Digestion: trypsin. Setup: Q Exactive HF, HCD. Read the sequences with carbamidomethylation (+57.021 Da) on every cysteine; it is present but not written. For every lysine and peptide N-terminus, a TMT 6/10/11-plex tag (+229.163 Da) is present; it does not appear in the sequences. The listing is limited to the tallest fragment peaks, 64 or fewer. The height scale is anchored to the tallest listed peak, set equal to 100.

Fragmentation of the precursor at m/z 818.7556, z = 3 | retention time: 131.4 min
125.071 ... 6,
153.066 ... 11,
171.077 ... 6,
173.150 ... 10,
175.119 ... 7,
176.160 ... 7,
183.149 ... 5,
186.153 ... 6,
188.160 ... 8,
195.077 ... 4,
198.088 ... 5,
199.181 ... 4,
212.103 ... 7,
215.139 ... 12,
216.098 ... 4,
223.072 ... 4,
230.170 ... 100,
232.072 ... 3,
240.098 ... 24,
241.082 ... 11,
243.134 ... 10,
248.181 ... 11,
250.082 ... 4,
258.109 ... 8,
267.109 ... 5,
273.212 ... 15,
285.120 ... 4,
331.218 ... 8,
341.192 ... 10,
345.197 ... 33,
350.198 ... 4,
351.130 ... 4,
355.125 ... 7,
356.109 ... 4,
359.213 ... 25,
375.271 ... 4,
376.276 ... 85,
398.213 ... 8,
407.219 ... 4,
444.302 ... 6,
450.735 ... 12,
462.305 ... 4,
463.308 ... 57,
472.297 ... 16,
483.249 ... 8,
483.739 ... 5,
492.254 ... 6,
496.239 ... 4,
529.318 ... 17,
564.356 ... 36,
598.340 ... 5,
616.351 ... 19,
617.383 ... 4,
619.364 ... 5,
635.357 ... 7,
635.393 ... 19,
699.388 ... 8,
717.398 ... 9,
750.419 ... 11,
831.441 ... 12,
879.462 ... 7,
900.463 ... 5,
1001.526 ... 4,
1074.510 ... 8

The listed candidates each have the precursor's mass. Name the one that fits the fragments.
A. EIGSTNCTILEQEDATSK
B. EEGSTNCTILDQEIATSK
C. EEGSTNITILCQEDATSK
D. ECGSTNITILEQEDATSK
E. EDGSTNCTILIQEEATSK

Answer: A
Counting the matched b and y ions gives 12 for A, 5 for B, 7 for C, 7 for D and 5 for E.

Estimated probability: 99%
Annotation: int TN-H2O = 198.09, int TI = 215.14, int TN = 216.10, whole tag = 230.17, int EQ-H2O = 240.10, int LE = 243.13, int EQ = 258.11, a1+ = 331.22, b1+ = 359.21, y1+ = 376.28, a2+ = 444.30, y2+ = 463.31, b2+ = 472.30, b3+ = 529.32, y3+ = 564.36, b4-H2O+ = 598.34, b4+ = 616.35, y4-H2O+ = 617.38, y4+ = 635.39, b5-H2O+ = 699.39, b5+ = 717.40, y5+ = 750.42, b6+ = 831.44, y6+ = 879.46, b8-H2O+ = 1074.51